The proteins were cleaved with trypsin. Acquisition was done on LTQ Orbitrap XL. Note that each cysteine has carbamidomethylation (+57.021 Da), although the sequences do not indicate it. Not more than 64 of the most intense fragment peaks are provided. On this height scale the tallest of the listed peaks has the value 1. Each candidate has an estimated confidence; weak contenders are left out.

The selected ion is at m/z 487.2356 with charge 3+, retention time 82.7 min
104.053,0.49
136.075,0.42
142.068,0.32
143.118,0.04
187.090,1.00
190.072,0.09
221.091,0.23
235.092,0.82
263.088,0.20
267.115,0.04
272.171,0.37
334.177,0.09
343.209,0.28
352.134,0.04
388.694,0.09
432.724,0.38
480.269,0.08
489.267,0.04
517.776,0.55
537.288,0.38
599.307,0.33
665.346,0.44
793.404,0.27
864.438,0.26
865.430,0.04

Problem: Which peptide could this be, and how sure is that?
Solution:
- MMYGLAQQGHAPR	99%

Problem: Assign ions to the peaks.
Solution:
a(2): 235.092
y(10)++: 517.776
imm. M: 104.053
y(6): 665.346
imm. Y: 136.075
y(5): 537.288
y(8)++: 432.724
y(2): 272.171
y(11)++: 599.307
y(3): 343.209
y(7): 793.404
y(8): 864.438
internal-YG: 221.091
b(2): 263.088
internal-YGL: 334.177
y(7)-NH3++: 388.694
y(4): 480.269
y(9)++: 489.267
internal-MYG: 352.134